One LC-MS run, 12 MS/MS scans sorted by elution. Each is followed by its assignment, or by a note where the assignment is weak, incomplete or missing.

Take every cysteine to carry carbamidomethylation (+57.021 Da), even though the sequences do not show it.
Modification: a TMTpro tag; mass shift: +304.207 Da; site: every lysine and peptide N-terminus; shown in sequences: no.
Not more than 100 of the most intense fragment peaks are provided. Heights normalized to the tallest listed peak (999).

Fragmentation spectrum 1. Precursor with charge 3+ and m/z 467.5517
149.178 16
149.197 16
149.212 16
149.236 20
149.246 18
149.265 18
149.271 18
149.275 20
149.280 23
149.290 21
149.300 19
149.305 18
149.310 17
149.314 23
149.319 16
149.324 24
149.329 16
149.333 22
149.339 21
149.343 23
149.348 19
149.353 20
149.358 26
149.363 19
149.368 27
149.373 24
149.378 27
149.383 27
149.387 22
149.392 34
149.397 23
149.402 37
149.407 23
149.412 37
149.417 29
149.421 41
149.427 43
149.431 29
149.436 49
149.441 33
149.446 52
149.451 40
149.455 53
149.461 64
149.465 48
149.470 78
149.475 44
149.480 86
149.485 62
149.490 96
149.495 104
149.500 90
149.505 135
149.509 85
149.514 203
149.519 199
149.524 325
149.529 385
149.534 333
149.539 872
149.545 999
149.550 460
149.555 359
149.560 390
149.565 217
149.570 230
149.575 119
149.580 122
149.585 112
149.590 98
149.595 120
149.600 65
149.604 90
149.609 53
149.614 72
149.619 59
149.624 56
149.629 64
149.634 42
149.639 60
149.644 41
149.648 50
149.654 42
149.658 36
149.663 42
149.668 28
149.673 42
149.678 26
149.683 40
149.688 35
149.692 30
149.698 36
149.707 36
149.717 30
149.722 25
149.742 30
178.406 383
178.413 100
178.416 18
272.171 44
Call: none found

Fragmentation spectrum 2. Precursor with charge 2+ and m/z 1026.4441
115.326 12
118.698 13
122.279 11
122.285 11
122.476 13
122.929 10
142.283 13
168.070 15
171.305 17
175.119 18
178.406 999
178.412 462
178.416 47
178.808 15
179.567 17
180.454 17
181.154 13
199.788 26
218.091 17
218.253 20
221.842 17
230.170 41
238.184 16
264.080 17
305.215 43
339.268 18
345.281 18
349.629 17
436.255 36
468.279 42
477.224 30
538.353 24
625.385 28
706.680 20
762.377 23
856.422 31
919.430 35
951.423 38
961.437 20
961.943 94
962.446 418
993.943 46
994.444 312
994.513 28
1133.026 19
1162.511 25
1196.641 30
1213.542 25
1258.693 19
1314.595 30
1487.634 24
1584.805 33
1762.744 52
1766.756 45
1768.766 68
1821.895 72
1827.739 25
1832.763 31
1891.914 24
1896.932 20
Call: none found

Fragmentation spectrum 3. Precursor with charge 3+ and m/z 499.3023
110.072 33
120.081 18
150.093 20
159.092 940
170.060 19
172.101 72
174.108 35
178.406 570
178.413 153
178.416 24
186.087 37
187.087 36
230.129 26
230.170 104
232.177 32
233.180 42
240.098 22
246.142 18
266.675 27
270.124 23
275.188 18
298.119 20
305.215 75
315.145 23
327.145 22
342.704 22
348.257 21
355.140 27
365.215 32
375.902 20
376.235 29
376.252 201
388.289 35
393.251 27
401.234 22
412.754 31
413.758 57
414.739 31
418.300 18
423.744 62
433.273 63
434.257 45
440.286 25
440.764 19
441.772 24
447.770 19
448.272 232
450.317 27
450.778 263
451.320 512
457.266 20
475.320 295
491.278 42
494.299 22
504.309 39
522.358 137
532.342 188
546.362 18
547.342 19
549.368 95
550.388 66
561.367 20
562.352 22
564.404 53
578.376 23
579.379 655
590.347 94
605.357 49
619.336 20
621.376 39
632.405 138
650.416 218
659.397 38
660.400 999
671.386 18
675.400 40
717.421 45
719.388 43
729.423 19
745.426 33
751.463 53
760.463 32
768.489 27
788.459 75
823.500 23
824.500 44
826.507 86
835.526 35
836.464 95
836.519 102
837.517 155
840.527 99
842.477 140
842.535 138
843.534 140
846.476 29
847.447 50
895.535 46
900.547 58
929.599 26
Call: AVGQWAGAK 98%
Mods: only the fixed ones | Precursor mass error: +3.1 ppm | Protein match: GH3 domain-containing protein (GHDC, Q8N2G8) | Position in protein: 409-417 | Organism: Homo sapiens
Ions assigned:
159.092,imm W
186.087,GQ internal
305.215,intact tag
315.145,QW internal
348.257,a1
376.252,b1
451.320,y1
475.320,b2
522.358,y2
532.342,b3
561.367,y3-18
562.352,y3-17
579.379,y3
632.405,y4-18
650.416,y4
660.400,b4
846.476,b5

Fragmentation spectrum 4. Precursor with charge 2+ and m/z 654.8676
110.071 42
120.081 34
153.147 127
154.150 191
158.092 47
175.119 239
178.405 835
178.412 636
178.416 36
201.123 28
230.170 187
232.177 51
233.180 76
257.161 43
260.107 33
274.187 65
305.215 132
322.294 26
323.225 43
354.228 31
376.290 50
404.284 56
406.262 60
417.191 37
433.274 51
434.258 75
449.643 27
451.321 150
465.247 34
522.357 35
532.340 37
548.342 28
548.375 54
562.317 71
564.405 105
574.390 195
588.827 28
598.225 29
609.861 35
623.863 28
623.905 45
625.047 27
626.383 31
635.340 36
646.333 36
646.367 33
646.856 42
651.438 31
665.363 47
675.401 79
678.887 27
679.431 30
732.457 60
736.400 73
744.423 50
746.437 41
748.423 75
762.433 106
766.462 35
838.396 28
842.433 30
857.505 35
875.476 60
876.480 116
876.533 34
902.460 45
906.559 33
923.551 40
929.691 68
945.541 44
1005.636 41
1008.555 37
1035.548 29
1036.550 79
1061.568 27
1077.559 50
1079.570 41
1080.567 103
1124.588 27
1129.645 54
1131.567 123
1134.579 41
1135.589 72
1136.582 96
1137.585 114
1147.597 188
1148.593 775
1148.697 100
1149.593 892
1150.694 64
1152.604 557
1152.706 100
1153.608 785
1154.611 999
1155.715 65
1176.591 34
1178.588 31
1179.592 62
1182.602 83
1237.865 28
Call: EQLSICVR 75%
Ions assigned:
158.092,y1-17
175.119,y1
257.161,y2-17
274.187,y2
305.215,intact tag
406.262,a1
417.191,y3-17
434.258,b1
562.317,b2
675.401,b3
744.423,b4-18
762.433,b4
857.505,b5-18
875.476,y7
1035.548,b6

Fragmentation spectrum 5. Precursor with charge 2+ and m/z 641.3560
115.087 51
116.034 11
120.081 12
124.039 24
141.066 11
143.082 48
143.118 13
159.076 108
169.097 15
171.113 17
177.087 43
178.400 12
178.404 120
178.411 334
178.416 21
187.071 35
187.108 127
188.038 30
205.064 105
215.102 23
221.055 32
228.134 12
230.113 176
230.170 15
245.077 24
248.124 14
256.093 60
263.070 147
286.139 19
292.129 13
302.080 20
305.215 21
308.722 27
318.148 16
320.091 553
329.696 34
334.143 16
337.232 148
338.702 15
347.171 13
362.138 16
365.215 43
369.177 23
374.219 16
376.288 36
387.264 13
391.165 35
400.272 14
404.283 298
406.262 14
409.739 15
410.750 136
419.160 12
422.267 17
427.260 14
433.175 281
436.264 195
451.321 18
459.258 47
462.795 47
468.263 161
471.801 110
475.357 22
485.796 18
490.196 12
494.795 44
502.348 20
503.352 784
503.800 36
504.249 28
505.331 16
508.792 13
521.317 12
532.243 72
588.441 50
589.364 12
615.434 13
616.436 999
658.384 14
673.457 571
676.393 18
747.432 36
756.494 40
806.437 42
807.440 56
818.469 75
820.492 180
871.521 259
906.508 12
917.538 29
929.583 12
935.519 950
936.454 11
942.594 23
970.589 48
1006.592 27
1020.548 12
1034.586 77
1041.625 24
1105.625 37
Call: unidentified

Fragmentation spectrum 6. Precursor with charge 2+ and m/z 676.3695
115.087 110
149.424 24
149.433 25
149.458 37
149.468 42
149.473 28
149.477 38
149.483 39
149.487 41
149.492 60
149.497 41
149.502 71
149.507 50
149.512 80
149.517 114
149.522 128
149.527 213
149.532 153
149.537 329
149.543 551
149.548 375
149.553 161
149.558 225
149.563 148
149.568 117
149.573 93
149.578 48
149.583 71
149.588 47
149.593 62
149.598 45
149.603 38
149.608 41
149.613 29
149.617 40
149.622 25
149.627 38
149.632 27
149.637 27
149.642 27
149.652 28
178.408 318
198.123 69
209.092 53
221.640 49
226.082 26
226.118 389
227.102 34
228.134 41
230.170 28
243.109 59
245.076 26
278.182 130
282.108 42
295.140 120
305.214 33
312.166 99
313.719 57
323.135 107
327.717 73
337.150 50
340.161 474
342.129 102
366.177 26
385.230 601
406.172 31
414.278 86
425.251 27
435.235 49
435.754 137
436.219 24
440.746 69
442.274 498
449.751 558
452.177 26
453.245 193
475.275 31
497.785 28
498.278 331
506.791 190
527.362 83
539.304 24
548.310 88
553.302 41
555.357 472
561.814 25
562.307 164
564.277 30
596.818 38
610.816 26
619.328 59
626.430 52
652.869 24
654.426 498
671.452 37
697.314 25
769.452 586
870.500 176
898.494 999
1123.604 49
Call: unidentified

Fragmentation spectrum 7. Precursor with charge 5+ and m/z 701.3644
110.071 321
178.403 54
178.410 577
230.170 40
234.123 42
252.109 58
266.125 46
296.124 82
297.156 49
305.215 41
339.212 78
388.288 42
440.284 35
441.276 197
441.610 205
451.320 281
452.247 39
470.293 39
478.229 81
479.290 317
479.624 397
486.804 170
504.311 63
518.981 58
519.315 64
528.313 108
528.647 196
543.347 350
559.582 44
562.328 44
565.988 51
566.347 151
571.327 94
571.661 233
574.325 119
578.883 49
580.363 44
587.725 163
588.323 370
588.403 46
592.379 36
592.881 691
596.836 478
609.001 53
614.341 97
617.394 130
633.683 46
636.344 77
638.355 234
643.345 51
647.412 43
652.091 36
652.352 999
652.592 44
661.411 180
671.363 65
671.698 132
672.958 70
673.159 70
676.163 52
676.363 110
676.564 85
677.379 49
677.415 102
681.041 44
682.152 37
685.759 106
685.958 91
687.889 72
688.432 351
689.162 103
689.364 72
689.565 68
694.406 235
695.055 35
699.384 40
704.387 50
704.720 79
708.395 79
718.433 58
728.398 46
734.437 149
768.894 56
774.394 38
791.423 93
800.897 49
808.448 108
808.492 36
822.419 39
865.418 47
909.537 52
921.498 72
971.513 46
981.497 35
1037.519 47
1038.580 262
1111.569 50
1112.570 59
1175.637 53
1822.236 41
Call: no peptide assigned

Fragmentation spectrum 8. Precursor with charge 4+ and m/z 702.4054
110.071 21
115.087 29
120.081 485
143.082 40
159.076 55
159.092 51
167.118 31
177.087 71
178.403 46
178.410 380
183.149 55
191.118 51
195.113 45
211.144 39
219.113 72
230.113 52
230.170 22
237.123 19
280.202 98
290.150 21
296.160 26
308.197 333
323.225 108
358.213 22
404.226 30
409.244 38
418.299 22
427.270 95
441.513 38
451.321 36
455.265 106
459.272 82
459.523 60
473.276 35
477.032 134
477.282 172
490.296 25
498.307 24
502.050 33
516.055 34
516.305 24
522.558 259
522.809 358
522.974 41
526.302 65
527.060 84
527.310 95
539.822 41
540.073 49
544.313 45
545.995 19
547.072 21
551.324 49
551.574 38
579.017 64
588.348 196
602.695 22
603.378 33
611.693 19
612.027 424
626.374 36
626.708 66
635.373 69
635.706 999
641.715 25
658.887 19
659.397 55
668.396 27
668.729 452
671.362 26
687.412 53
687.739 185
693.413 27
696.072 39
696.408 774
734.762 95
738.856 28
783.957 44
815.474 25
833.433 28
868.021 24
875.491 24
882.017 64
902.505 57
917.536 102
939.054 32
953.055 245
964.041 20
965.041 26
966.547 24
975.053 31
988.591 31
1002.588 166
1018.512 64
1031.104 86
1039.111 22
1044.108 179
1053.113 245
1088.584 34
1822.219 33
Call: none found

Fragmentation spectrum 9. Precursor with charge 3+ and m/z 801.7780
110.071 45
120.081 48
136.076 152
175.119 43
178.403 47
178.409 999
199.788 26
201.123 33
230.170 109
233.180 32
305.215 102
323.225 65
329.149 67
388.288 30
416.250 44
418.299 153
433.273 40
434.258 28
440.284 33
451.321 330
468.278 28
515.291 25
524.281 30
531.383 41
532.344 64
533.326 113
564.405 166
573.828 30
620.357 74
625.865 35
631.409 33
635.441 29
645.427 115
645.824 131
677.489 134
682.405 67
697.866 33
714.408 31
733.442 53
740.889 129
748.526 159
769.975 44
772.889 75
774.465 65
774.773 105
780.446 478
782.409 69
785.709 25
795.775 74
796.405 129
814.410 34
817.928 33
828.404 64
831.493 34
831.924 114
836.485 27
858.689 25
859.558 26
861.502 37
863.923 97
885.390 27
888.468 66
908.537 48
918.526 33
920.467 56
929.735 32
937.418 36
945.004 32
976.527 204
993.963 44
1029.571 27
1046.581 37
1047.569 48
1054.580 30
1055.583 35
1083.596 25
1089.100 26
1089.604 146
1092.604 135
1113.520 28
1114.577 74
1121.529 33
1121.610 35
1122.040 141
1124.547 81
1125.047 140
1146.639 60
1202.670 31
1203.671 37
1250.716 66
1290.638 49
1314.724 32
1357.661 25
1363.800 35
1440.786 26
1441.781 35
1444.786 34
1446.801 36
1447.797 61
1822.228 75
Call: unidentified

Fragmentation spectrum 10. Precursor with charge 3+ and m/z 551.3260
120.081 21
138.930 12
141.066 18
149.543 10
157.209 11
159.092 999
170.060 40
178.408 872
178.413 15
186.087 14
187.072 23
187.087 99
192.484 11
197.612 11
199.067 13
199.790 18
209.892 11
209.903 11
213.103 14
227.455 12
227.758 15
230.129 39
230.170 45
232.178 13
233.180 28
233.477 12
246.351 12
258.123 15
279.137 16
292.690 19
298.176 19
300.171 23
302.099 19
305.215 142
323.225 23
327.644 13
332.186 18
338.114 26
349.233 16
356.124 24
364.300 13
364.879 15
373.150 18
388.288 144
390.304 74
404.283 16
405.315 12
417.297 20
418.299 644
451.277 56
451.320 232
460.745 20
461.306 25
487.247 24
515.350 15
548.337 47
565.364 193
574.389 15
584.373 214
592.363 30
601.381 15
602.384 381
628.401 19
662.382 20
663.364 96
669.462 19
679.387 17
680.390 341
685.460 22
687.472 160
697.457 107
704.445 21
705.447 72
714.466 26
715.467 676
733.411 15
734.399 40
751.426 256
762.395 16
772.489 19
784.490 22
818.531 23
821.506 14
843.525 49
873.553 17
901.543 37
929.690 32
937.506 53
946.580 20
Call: LPSLWADNK 98%
Mods: only the fixed ones | Precursor mass error: -1.7 ppm | Protein match: Carboxypeptidase D (CPD, O75976) | Position in protein: 1193-1201 | Organism: Homo sapiens
Ions assigned:
159.092,imm W
187.072,AD internal
230.129,WA-28 internal
258.123,WA internal
298.176,PSL internal
300.171,LW internal
305.215,intact tag
332.186,y3-17(2+)
373.150,WAD internal
390.304,a1
418.299,b1
451.320,y1
460.745,y5-17(2+)
515.350,b2
548.337,y2-17
565.364,y2
574.389,a3
584.373,b3-18
602.384,b3
662.382,y3-18
663.364,y3-17
680.390,y3
687.472,a4
697.457,b4-18
715.467,b4
733.411,y4-18
734.399,y4-17
751.426,y4
873.553,a5
901.543,b5
937.506,y5

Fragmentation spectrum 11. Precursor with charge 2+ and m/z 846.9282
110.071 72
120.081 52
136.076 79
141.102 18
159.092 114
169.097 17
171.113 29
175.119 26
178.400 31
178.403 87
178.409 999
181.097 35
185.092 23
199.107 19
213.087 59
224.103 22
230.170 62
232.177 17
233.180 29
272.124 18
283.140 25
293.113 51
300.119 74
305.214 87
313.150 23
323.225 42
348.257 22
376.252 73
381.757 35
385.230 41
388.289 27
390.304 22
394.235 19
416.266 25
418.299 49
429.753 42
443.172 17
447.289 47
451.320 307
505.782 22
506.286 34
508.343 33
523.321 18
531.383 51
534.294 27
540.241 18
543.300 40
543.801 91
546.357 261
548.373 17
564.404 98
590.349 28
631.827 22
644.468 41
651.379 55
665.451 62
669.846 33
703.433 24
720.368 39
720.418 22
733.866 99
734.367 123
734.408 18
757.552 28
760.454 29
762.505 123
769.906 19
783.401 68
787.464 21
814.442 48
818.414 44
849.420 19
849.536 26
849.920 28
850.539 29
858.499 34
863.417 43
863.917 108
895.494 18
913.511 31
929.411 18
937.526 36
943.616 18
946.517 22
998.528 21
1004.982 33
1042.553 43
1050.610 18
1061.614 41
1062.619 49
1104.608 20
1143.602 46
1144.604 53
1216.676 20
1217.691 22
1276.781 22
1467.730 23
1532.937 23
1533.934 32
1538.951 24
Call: unidentified

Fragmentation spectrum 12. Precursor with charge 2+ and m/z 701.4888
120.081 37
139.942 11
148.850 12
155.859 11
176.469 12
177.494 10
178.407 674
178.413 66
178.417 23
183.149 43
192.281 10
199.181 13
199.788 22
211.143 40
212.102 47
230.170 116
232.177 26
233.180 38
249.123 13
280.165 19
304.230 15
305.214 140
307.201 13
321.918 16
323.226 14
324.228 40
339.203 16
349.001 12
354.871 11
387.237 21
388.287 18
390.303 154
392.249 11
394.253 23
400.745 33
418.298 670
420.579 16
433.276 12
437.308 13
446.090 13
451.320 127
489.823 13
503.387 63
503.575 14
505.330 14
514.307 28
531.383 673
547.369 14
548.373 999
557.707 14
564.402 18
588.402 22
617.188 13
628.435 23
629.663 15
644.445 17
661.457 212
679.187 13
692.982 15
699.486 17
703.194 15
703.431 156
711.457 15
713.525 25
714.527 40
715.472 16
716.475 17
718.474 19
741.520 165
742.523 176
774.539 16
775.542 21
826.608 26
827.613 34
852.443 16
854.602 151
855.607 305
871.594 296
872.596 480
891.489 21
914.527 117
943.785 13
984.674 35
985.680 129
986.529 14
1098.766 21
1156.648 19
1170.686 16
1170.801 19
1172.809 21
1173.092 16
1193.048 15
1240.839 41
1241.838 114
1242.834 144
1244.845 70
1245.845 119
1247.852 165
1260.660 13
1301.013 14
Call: LILPPIK 20%; alternatively LIPIPIK 5%
Ions assigned (first sequence):
305.214,intact tag
324.228,ILP internal
390.303,a1
418.298,b1
451.320,y1
503.387,a2
531.383,b2
564.402,y2
661.457,y3
713.525,a4
741.520,b4
871.594,y5
984.674,y6

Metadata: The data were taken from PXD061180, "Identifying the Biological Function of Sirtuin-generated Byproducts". The sample was prepared from Homo sapiens. Sample details: strain: HCT116; material: cell lysate; extract: soluble fraction after 48-58 °C heat gradient; multiplexed treatments: water control, O-acetyl-ADP-ribose, ADP-ribose, nicotinamide, NAD, AMP (1 mM each). Enzyme used for proteolysis: trypsin. For these measurements the instrument was Orbitrap Fusion Lumos and fragmentation was done by HCD.